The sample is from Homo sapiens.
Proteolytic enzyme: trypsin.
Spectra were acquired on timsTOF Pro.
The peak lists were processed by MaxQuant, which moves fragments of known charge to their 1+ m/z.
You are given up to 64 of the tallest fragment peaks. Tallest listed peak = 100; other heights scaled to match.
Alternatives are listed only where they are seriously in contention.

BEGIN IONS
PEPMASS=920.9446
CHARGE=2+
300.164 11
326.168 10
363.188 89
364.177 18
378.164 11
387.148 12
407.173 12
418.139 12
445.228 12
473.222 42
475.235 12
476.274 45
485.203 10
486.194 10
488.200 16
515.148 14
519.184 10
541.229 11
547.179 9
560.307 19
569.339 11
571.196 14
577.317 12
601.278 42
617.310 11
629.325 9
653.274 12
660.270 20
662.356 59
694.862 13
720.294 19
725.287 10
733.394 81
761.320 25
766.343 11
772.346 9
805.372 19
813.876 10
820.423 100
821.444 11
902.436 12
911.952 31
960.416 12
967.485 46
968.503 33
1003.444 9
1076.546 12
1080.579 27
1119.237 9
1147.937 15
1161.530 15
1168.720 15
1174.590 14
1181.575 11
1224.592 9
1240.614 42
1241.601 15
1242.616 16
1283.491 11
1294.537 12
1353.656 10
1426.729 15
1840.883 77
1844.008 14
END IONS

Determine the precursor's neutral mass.
The neutral mass is 1839.875 Da, from (m/z − 1.00728) × 2.

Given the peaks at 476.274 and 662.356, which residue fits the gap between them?
Between the peaks lies a gap of 186.082, matching tryptophan (W), for which the residue mass is 186.079.

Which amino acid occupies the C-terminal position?
The residue is lysine (K).

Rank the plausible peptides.
LTEEQC[+57.0215]LFSAWLSEK
Confidence in the match: confident, 99%

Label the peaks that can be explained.
363.19 → y3
476.27 → y4
662.36 → y5
733.39 → y6
820.42 → y7
967.49 → y8
1080.58 → y9
1240.61 → y10
813.88 → y13^2+
473.22 → b4
601.28 → b5
761.32 → b6
475.24 → y8-18^2+
805.37 → y13-17^2+
326.17 → b3-18
1003.44 → b8-18
1161.53 → b10-18
445.23 → a4
911.95 → precursor-18^2+
1840.88 → precursor
418.14 → int(EQC[+57.0215])
488.20 → int(TEEQ)

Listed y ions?
y3, y4, y5, y6, y7, y8, y9, y10 and y13.

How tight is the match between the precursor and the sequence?
theoretical_mz=920.9429; error=+1.8 ppm.